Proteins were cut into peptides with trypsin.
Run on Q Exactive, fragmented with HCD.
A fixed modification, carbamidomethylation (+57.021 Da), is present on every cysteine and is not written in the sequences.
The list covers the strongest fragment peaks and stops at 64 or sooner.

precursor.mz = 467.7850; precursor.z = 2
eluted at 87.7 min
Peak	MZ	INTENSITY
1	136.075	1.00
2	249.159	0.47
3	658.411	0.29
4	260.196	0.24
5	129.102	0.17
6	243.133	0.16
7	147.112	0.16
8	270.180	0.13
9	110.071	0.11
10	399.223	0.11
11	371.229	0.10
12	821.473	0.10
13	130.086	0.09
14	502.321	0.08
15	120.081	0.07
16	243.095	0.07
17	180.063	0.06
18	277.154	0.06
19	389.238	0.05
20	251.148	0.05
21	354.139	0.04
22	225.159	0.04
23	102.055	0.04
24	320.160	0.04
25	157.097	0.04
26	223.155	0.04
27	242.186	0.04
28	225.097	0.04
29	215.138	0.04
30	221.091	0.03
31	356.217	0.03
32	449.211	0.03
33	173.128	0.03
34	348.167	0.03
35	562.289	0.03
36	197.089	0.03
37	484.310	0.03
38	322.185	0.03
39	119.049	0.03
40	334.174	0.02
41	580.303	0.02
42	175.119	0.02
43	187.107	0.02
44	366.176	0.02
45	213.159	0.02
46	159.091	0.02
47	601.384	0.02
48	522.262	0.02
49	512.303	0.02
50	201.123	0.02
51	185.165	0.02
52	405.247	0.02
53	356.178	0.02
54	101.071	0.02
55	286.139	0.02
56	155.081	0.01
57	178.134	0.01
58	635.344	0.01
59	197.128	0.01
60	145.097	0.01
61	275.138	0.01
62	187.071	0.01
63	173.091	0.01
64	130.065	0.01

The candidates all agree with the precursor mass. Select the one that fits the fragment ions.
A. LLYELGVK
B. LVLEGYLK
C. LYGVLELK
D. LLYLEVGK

The answer is C. For the b and y ions, the match counts are 2 for A, 5 for B, 9 for C and 2 for D.

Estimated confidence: 99%
Peak annotations:
ion	m/z
Imm-Y	136.08
a2	249.16
y6	658.41
y2	260.20
y1-H2O	129.10
int. LE	243.13
y1	147.11
int. GVL	270.18
int. GVLE	399.22
y3-H2O	371.23
y7	821.47
y1-NH3	130.09
y4	502.32
b2	277.15
y3	389.24
Imm-E	102.06
int. YGV	320.16
int. GV	157.10
y2-H2O	242.19
int. LE-CO	215.14
int. YG	221.09
int. LEL	356.22
y4-H2O	484.31
b3	334.17
int. VL	213.16
y5	601.38
int. VL-CO	185.17